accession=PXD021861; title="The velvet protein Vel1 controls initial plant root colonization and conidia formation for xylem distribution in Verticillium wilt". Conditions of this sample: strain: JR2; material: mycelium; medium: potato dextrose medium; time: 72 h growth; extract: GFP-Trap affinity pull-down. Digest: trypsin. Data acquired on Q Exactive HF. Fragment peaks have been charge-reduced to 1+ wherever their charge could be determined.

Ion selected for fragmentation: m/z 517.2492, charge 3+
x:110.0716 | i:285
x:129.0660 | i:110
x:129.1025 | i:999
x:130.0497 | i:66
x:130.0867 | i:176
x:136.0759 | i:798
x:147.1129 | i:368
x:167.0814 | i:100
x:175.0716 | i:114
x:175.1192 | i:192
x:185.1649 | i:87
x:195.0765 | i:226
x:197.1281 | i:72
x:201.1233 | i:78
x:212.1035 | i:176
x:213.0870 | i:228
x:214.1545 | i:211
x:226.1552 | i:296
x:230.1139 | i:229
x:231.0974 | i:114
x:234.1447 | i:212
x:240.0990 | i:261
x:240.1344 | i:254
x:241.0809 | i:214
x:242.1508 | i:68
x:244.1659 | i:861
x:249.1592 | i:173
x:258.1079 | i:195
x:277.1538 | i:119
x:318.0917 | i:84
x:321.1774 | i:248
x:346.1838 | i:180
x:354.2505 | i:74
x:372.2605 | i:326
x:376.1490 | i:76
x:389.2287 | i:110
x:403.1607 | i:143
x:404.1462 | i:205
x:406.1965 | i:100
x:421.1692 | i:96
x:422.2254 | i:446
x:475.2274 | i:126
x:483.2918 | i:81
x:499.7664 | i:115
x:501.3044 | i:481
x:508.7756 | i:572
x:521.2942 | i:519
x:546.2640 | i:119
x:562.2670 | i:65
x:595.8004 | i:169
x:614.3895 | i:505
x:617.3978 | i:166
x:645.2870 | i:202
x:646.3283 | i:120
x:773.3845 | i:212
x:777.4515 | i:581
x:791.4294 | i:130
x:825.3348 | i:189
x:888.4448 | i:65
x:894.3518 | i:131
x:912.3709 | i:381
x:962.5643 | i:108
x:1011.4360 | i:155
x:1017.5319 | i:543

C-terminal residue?
Lysine, symbol K.

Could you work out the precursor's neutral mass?
Subtract 1.00728 from the m/z and multiply the result by 3: 1548.726 Da.

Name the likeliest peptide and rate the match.
EETPRDDSVVTSSK
How sure: confident

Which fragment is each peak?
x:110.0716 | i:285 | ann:none
x:129.0660 | i:110 | ann:none
x:129.1025 | i:999 | ann:y1-H2O
x:130.0497 | i:66 | ann:none
x:130.0867 | i:176 | ann:y1-NH3
x:136.0759 | i:798 | ann:none
x:147.1129 | i:368 | ann:y1
x:167.0814 | i:100 | ann:none
x:175.0716 | i:114 | ann:none
x:175.1192 | i:192 | ann:none
x:185.1649 | i:87 | ann:none
x:195.0765 | i:226 | ann:none
x:197.1281 | i:72 | ann:none
x:201.1233 | i:78 | ann:none
x:212.1035 | i:176 | ann:none
x:213.0870 | i:228 | ann:none
x:214.1545 | i:211 | ann:none
x:226.1552 | i:296 | ann:none
x:230.1139 | i:229 | ann:none
x:231.0974 | i:114 | ann:a2
x:234.1447 | i:212 | ann:y2
x:240.0990 | i:261 | ann:none
x:240.1344 | i:254 | ann:none
x:241.0809 | i:214 | ann:b2-H2O
x:242.1508 | i:68 | ann:none
x:244.1659 | i:861 | ann:none
x:249.1592 | i:173 | ann:none
x:258.1079 | i:195 | ann:none
x:277.1538 | i:119 | ann:none
x:318.0917 | i:84 | ann:int. DDS
x:321.1774 | i:248 | ann:y3
x:346.1838 | i:180 | ann:none
x:354.2505 | i:74 | ann:none
x:372.2605 | i:326 | ann:none
x:376.1490 | i:76 | ann:none
x:389.2287 | i:110 | ann:none
x:403.1607 | i:143 | ann:none
x:404.1462 | i:205 | ann:none
x:406.1965 | i:100 | ann:none
x:421.1692 | i:96 | ann:none
x:422.2254 | i:446 | ann:y4
x:475.2274 | i:126 | ann:none
x:483.2918 | i:81 | ann:none
x:499.7664 | i:115 | ann:none
x:501.3044 | i:481 | ann:none
x:508.7756 | i:572 | ann:none
x:521.2942 | i:519 | ann:y5
x:546.2640 | i:119 | ann:none
x:562.2670 | i:65 | ann:none
x:595.8004 | i:169 | ann:y11++
x:614.3895 | i:505 | ann:none
x:617.3978 | i:166 | ann:none
x:645.2870 | i:202 | ann:none
x:646.3283 | i:120 | ann:y12++
x:773.3845 | i:212 | ann:none
x:777.4515 | i:581 | ann:none
x:791.4294 | i:130 | ann:none
x:825.3348 | i:189 | ann:b7-H2O
x:888.4448 | i:65 | ann:none
x:894.3518 | i:131 | ann:none
x:912.3709 | i:381 | ann:b8-H2O
x:962.5643 | i:108 | ann:none
x:1011.4360 | i:155 | ann:b9-H2O
x:1017.5319 | i:543 | ann:none

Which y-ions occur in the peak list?
y1, y2, y3, y4, y5, y11 and y12.

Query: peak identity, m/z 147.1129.
At m/z 147.1129 the ion is y1, which denotes the last residue (K), charge 1+.